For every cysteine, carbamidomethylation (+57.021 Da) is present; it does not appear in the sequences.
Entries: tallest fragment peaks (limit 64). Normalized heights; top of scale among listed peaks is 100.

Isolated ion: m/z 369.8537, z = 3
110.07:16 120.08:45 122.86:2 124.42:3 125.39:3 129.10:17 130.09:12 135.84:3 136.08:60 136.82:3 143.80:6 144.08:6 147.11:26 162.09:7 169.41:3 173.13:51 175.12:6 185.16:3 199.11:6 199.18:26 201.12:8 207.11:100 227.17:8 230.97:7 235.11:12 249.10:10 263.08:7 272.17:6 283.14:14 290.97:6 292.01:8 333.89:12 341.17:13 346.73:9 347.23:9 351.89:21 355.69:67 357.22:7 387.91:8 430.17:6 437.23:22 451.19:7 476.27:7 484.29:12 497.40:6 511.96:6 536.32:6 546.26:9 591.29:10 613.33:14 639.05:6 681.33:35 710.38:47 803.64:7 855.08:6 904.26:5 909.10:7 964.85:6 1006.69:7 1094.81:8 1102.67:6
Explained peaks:
ion	m/z
y1 +K	147.11
y3 +SI	347.23
y4 +H	484.29
y5 +E	613.33
y6 +P	710.38
y6^2	355.69
y7^2 +Y	437.23
b2 +SF	235.11
y1-H2O	129.10
y1-NH3	130.09
a2	207.11
internal-SI-CO	173.13
internal-SI	201.12
internal-PEHS	451.19
immonium H	110.07
immonium F	120.08
immonium Y	136.08
Putative IDs:
1) SFYPEHSIK - confident
Formula: C52H74N12O15 | Explained intensity: 60% | Order not shown by the fragments: S1-F2, S7-I8

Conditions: Sample conditions: run type: standard. The data were collected using HCD fragmentation. Origin: chemical peptide synthesis.